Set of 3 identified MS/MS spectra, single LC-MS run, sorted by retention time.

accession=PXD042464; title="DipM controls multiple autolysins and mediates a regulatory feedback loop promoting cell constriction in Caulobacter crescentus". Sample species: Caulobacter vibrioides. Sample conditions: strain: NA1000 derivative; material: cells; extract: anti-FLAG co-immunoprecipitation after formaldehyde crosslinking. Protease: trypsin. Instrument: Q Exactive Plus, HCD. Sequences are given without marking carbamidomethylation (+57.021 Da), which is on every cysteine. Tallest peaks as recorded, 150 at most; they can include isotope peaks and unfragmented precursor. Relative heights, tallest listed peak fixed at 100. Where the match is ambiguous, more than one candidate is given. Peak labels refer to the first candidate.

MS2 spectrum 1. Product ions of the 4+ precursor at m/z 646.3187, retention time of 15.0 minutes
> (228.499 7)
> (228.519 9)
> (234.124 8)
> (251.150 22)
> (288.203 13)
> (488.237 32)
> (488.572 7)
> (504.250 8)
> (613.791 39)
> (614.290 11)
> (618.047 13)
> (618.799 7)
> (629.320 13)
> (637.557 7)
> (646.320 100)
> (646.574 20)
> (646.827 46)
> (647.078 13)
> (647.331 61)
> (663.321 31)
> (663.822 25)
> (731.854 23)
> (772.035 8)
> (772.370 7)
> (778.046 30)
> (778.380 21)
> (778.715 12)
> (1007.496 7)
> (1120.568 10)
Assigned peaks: b2 at 251.150; y2 at 288.203; y12+++ at 488.237; y12+++ isotope at 488.572; b9++ at 504.250; y10++ at 613.791; y10++ isotope at 614.290; y21++++ at 618.047; b11++ at 629.320; precursor++++ at 646.320; precursor++++ isotope at 646.574; precursor++++ 2nd isotope at 646.827; precursor++++ 3rd isotope at 647.078; y11++ at 663.321; y11++ isotope at 663.822; y12++ at 731.854; y20+++ at 778.046; y20+++ isotope at 778.380; y20+++ 2nd isotope at 778.715; b9 at 1007.496; b10 at 1120.568
Peptide matches:
1. LHTERDTPGIHVSGHPCRDELR, probability 90%
Error: -4.3 ppm | From protein: Metal-dependent hydrolase (CCNA_02012, A0A0H3C8R5) | Taxon: Caulobacter vibrioides | Neutral mass: 2581.246 Da

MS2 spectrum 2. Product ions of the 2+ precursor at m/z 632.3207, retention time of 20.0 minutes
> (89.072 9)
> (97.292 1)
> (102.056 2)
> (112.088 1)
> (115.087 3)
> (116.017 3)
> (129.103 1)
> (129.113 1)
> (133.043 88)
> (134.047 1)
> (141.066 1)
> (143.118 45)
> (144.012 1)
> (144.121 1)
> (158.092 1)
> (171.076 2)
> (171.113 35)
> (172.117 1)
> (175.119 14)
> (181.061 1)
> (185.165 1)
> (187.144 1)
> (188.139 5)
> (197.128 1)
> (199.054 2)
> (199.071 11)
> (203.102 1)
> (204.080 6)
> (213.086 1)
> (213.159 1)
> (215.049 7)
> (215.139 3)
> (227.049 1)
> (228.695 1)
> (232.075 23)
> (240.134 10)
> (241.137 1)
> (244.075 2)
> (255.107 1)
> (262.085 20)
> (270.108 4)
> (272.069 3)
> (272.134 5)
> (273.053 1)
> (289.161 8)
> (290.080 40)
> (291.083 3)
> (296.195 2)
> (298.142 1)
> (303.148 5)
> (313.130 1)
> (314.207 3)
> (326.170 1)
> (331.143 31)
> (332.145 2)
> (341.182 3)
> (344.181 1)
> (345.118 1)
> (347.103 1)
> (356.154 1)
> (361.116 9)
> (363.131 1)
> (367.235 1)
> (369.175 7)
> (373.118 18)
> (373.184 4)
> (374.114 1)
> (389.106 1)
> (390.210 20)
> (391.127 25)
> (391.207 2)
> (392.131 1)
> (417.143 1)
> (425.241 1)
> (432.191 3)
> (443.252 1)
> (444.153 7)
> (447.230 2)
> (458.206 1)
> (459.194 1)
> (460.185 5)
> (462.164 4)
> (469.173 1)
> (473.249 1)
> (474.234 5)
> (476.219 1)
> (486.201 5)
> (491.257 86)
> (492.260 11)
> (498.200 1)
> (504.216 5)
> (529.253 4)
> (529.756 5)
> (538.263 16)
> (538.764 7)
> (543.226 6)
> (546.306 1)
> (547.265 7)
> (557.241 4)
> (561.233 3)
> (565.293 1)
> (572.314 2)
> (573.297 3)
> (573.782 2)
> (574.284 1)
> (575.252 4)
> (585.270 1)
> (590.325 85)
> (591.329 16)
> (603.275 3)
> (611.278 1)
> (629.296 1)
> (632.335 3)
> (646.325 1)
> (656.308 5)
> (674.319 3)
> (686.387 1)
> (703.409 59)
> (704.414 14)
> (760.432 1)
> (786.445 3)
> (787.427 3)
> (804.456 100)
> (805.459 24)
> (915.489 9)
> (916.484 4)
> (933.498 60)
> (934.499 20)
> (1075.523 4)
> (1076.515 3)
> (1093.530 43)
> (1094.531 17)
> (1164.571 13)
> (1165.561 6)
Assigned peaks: imm(E) at 102.056; imm(R-NH3) at 112.088; imm(R) at 129.113; imm(C(cam)) at 133.043; imm(C(cam)) isotope at 134.047; a2 at 143.118; a2 isotope at 144.121; y1-NH3 at 158.092; b2 at 171.113; b2 isotope at 172.117; y1 at 175.119; LV-CO internal at 185.165; TL-CO internal at 187.144; TL-H2O internal at 197.128; TT internal at 203.102; AC-CO internal at 204.080; LV internal at 213.159; TL internal at 215.139; AC internal at 232.075; CE-CO internal at 262.085; CE-H2O internal at 272.069; y2-NH3 at 272.134; y2 at 289.161; CE internal at 290.080; CE internal isotope at 291.083; TLV-H2O internal at 296.195; a3 at 303.148; b3-H2O at 313.130; TLV internal at 314.207; ETL-H2O internal at 326.170; b3 at 331.143; b3 isotope at 332.145; ETL internal at 344.181; ACE internal at 361.116; CET-H2O internal at 373.118; y3-NH3 at 373.184; y3 at 390.210; CET internal at 391.127; CET internal isotope at 392.131; a4 at 432.191; ETLV internal at 443.252; b4 at 460.185; ACET internal at 462.164; y4-H2O at 473.249; y4-NH3 at 474.234; y4 at 491.257; y4 isotope at 492.260; y9-H2O++ at 538.263; y9-H2O++ isotope at 538.764; b5-H2O at 543.226; y9++ at 547.265; b5 at 561.233; y5-H2O at 572.314; y5-NH3 at 573.297; y10-H2O++ at 573.782; y10-H2O++ isotope at 574.284; y5 at 590.325; y5 isotope at 591.329; a6 at 646.325; b6-H2O at 656.308; b6 at 674.319; y6-NH3 at 686.387; y6 at 703.409; y6 isotope at 704.414; y7-H2O at 786.445; y7-NH3 at 787.427; y7 at 804.456; y7 isotope at 805.459; y8-H2O at 915.489; y8-H2O isotope at 916.484; y8 at 933.498; y8 isotope at 934.499; y9-H2O at 1075.523; y9 at 1093.530; y9 isotope at 1094.531; y10 at 1164.571
Peptide matches:
1. VACETLVTTNR, probability 99%
Error: -1.6 ppm | From protein: Methionine adenosyltransferase (metK, A0A0H3C5U2) | Taxon: Caulobacter vibrioides | Neutral mass: 1262.627 Da

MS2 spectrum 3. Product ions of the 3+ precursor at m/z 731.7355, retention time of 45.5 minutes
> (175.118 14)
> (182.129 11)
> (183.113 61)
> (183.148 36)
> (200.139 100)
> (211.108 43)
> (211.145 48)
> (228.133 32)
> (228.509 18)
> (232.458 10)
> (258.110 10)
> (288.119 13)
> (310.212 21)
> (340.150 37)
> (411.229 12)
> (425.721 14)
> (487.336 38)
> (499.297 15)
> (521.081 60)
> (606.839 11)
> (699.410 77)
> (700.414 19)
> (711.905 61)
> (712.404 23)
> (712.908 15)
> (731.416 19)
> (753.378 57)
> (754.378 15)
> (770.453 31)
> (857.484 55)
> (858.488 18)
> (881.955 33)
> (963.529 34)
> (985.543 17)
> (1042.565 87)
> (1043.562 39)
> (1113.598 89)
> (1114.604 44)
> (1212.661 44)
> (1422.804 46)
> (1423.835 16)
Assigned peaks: y1 at 175.118; LP-CO internal at 183.148; a2 at 200.139; b2-NH3 at 211.108; LP internal at 211.145; b2 at 228.133; PIV internal at 310.212; b3-NH3 at 340.150; y4 at 487.336; y12++ at 606.839; y6 at 699.410; y6 isotope at 700.414; y14++ at 711.905; y14++ isotope at 712.404; y14++ 2nd isotope at 712.908; b7-H2O at 753.378; b7-H2O isotope at 754.378; y7 at 770.453; y8 at 857.484; y8 isotope at 858.488; y9 at 985.543; y10 at 1042.565; y10 isotope at 1043.562; y11 at 1113.598; y11 isotope at 1114.604; y12 at 1212.661; y14 at 1422.804
Peptide matches:
1. QVEVDSLPIVAGQSAPDIAKR, probability 99%
Error: +2.1 ppm | From protein: Signal recognition particle protein (srp, A0A0H3CCF4) | Taxon: Caulobacter vibrioides | Neutral mass: 2192.185 Da